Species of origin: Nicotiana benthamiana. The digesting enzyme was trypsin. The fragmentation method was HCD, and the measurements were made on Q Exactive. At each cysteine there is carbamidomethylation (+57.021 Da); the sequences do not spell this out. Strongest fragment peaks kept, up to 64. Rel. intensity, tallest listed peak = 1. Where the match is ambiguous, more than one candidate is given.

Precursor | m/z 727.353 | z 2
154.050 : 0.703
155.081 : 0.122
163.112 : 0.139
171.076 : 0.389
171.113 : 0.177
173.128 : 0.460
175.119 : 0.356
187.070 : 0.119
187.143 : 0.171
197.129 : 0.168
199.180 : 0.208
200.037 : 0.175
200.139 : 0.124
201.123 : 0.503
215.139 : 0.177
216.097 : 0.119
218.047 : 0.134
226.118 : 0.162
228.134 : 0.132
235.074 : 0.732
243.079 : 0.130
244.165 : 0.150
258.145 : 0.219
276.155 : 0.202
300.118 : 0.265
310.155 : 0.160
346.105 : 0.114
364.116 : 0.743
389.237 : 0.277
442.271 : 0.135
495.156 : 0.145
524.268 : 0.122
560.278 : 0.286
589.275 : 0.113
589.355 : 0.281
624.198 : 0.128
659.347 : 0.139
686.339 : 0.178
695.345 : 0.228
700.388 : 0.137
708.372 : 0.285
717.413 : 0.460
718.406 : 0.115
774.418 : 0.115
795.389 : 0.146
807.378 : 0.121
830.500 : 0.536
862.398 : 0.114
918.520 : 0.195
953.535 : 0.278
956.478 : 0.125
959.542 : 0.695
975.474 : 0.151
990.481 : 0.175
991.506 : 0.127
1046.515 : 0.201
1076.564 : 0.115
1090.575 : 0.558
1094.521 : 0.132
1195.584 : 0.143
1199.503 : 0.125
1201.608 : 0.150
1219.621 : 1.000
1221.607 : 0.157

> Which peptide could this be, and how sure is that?
SM(+15.99)EMEIQSLLEK
Match probability: 90%

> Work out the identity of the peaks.
1219.621	y10
364.116	b3
235.074	b2
959.542	y8
1090.575	y9
830.500	y7
201.123	internal SL
717.413	y6
173.128	internal SL-CO
171.076	b2-CH4SO
589.355	y5
389.237	y3
300.118	b3-CH4SO
695.345	p-CH4SO++
258.145	y2-H2O
276.155	y2
1201.608	y10-H2O
495.156	b4
700.388	y6-NH3
624.198	b5
216.097	internal QS
346.105	b3-H2O

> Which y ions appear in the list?
y2, y3, y5, y6, y7, y8, y9 and y10.

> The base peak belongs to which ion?
That's y10 at m/z 1219.621, in other words the last 10 residues (EMEIQSLLEK), charge 1+.

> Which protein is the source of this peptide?
Golgi SNAP receptor complex member 1 (LOC104239996, A0A1U7Y2S5, Nicotiana sylvestris), residues 65 to 76 (shared; other genes: 2).

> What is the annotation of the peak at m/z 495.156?
It is b4 at m/z 495.156: the first 4 residues (SMEM), charge 1+.